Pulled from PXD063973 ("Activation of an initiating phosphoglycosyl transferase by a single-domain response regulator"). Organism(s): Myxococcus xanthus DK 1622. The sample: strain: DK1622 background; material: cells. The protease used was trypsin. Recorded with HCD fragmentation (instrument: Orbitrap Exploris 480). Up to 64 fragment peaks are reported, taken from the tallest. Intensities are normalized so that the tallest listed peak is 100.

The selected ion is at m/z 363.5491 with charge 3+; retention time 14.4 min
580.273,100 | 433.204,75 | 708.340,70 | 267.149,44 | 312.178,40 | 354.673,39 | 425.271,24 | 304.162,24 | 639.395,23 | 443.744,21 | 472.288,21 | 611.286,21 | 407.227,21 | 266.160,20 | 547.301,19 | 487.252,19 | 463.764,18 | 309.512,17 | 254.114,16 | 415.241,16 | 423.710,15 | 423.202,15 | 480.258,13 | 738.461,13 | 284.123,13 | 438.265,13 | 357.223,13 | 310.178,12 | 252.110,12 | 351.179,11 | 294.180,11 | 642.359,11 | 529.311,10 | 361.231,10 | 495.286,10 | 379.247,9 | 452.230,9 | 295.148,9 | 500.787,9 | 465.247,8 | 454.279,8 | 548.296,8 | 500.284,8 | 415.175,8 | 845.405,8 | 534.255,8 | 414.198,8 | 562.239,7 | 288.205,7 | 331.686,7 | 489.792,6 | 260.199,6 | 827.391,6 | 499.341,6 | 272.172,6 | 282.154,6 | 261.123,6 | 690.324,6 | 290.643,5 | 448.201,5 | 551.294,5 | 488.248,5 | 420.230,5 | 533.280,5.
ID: VNHVTLIHR
Assignment confidence: very strong, 99%
Alternatives: nothing close
Modifications: none
Molecular formula: C48H81N17O12
Calculated monoisotopic mass: 1087.6251 Da
Error: +0.4 ppm
Bonds covered: 6 of 8
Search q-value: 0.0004
Measured neutral mass: 1087.625 Da
Peptide ends: one end was not made by the enzyme
Peak annotations: 267.149: b5-H2O^2+; 312.178: y2; 639.395: y5; 738.461: y6; 438.265: y7^2+; 351.179: b3; 495.286: y8^2+; 551.294: b5; 533.280: b5-H2O